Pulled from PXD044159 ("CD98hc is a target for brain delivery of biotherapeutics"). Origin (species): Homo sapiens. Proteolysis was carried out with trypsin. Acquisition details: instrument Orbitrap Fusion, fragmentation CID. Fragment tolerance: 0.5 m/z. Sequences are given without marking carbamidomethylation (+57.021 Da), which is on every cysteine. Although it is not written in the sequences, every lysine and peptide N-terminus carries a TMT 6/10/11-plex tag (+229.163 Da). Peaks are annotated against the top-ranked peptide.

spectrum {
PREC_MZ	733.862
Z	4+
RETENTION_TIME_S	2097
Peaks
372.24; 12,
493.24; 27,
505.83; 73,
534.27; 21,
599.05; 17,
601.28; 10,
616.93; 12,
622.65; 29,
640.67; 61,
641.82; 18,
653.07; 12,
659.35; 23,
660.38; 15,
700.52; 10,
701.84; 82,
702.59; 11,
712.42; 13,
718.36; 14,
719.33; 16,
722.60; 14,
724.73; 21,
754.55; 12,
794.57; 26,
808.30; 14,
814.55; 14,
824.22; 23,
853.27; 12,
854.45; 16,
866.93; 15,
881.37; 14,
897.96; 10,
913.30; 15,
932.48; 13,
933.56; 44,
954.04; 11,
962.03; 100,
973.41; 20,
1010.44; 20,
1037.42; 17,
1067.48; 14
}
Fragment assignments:
y7++	505.83
y8++	534.27
y13++	808.30
b13++	933.56
b14++	962.03
y7+	1010.44
y8+	1067.48
Top hit: DWSFPYEYSYGLQGGMAFLDK, 60% or something else, 40%
Measured neutral mass: 2931.419 Da